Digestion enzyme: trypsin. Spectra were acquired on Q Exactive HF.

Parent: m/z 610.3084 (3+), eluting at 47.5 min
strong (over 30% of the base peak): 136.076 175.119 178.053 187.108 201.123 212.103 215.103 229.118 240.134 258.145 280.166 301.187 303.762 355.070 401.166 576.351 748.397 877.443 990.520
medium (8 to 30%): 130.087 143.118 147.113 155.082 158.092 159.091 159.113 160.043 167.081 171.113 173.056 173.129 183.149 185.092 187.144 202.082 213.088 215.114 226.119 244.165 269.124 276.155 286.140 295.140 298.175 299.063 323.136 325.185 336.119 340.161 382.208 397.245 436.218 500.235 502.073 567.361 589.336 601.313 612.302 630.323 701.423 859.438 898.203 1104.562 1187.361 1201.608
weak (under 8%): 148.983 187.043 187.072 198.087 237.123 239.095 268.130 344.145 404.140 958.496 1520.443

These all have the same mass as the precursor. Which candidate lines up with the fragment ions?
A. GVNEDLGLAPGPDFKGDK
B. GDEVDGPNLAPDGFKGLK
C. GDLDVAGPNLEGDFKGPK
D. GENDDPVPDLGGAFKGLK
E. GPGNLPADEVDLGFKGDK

Result: C, GDLDVAGPNLEGDFKGPK. Matched b and y ion counts: 3 for A, 4 for B, 13 for C, 3 for D and 3 for E.

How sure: 0.99
Peaks accounted for: 130.087 is y1-NH3 | 147.113 is y1 | 173.056 is b2 | 226.119 is int AGP | 244.165 is y2 | 258.145 is a3 | 268.130 is b3-H2O | 269.124 is int GPN | 280.166 is y5-NH3++ | 286.140 is b3 | 301.187 is y3 | 325.185 is int PNL | 340.161 is int AGPN | 344.145 is int DLD | 382.208 is int GPNL | 401.166 is b4 | 500.235 is b5 | 576.351 is y5 | 601.313 is y11++ | 748.397 is y7 | 859.438 is y8-H2O | 877.443 is y8 | 990.520 is y9 | 1104.562 is y10